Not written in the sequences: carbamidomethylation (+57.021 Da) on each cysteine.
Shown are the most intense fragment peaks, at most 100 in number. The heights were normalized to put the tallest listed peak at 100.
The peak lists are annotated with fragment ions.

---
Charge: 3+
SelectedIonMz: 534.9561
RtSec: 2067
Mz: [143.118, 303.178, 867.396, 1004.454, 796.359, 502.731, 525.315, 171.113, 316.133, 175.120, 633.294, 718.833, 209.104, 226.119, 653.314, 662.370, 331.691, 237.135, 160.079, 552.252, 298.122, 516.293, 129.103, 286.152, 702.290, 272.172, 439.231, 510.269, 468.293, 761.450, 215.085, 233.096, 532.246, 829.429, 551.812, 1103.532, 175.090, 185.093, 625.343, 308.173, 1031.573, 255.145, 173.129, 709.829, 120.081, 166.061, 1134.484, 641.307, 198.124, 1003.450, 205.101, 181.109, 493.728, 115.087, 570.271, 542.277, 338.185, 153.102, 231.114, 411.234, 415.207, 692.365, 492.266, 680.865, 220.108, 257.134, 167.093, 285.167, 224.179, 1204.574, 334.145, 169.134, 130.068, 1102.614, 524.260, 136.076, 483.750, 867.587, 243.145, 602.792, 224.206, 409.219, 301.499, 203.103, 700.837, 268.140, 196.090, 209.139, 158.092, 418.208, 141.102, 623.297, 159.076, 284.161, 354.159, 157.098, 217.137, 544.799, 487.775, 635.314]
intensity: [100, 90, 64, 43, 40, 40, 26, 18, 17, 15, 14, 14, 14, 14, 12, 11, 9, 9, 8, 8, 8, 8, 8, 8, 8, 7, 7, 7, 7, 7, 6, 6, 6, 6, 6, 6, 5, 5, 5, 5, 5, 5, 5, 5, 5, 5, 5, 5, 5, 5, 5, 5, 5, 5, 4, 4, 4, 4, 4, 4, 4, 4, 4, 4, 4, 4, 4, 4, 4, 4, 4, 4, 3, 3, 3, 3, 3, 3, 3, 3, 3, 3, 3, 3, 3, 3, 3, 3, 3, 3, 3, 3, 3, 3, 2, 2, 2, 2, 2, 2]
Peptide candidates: unknown

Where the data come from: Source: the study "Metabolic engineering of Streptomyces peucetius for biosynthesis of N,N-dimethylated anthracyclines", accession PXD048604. The sample derives from Streptomyces peucetius subsp. caesius. Digest: trypsin. Instrument: Q Exactive HF, HCD.